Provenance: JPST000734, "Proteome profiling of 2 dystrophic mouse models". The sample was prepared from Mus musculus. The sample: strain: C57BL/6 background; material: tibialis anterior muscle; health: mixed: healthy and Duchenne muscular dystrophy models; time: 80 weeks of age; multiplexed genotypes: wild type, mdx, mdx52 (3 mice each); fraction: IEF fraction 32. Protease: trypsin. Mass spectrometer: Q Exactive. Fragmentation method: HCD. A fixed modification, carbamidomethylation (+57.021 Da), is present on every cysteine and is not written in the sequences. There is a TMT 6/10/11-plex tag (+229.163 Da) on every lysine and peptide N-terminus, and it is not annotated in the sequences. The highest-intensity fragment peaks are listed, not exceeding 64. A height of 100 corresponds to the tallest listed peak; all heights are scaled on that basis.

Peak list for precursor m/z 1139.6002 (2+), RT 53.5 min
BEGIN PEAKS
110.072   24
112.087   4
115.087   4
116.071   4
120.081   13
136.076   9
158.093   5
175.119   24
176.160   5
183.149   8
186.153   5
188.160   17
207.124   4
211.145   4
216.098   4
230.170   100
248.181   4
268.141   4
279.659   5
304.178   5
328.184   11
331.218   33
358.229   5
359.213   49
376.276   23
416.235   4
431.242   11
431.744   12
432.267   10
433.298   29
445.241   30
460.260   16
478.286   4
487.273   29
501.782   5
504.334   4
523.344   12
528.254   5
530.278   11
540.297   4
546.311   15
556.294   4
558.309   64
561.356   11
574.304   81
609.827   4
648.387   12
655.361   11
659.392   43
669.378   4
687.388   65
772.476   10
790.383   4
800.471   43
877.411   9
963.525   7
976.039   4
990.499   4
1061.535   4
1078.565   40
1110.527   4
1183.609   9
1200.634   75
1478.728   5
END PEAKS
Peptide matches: {"ETNLLYDPLLSASSNQQR": 0.99}
PTMs: only the fixed ones; Formula: C95[13C]4H161N26[15N]O34; Calculated monoisotopic mass: 2277.1804 Da; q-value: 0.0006; Protein match: Glutamyl aminopeptidase (Enpep, P16406); Location: 361-378; Order not shown by the fragments: P8-L9, A12-N15
Fragment matches: intact tag at 230.170 | b3 at 574.304 | y11 at 1200.634 | b4 at 687.388 | b1 at 359.213 | b5 at 800.471 | a4 at 659.392 | b7 at 1078.565 | a1 at 331.218 | y1 at 175.119 | b2 at 460.260 | a3 at 546.311 | y3 at 431.242 | a2 at 432.267 | a5 at 772.476 | immonium Y at 136.076 | y11-NH3 at 1183.609 | y8 at 877.411 | int(PL-CO) at 183.149 | b6 at 963.525 | y4-NH3 at 528.254 | y13 at 1478.728 | y1-NH3 at 158.093 | int(PL) at 211.145 | b4-H2O at 669.378 | y7 at 790.383 | b3-H2O at 556.294 | y9 at 990.499 | int(TN) at 216.098 | immonium R-NH3 at 112.087 | b7-NH3 at 1061.535